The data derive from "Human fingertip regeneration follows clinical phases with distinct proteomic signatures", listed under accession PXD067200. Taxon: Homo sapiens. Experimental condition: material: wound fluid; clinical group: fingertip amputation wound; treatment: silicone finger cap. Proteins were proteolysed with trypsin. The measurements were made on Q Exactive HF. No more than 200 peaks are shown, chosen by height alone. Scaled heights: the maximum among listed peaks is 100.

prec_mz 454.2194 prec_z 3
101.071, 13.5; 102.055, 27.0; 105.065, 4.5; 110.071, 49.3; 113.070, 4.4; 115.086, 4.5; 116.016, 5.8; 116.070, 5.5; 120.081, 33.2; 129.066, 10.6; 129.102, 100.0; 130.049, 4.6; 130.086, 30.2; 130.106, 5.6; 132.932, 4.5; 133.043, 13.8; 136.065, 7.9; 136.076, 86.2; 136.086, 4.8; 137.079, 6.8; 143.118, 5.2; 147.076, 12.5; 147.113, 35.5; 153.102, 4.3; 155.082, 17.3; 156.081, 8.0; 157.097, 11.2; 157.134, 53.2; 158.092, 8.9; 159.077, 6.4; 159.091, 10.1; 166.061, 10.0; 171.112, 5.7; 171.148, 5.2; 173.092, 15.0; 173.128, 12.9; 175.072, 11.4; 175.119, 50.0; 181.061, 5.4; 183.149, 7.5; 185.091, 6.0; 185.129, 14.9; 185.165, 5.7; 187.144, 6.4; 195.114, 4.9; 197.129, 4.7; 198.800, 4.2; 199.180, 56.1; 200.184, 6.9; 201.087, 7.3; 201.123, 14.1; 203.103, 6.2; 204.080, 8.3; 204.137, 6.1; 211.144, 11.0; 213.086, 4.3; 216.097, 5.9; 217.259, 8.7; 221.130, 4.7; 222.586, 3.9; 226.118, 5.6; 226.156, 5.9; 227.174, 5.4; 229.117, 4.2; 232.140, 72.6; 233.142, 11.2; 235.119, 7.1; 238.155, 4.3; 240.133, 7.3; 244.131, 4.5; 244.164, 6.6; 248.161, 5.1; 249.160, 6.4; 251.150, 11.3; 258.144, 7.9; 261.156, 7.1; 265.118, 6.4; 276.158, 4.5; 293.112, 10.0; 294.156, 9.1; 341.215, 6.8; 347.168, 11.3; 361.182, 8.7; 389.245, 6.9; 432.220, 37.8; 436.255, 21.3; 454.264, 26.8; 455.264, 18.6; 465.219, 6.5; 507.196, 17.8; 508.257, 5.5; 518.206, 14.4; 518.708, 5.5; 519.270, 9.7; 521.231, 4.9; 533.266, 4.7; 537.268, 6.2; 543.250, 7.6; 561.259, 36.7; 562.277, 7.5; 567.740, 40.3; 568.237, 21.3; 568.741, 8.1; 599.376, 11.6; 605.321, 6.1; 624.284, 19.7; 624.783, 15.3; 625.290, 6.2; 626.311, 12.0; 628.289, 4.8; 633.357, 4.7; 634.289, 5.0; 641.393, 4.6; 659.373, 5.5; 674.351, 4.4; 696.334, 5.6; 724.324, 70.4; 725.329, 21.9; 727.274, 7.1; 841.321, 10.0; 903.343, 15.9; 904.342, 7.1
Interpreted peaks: 136.076 imm. Y, 232.140 y2, 199.180 a2, 175.119 y1, 110.071 imm. H, 567.740 y9++, 568.237 y9++ 13C, 624.284 y10++, 507.196 y4, 624.783 y10++ 13C, 518.206 y8++, 133.043 imm. C(cam), 347.168 y3, 233.142 y2 13C, 841.321 y7, 158.092 y1-NH3, 568.741 y9++ 13C2, 727.274 y6, 200.184 a2 13C, 137.079 imm. Y 13C, 465.219 int(VH[Carbamidomethyl]NG), 625.290 y10++ 13C2, 518.708 y8++ 13C, 227.174 b2, 674.351 b6-NH3
Best candidate: LIVH[Carbamidomethyl]NGYC[Carbamidomethyl]DGR
Probability: 90%
Other possibilities: none found
Mods: carbamidomethylation on H4 and carbamidomethylation on C8; Elemental formula: C57H89N19O18S; Explained intensity: 33%; Cleavages seen: 9 of 10; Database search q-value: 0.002; From protein: Retinol-binding protein 4 (RBP4, P02753); Location: 185-195; Organism: Homo sapiens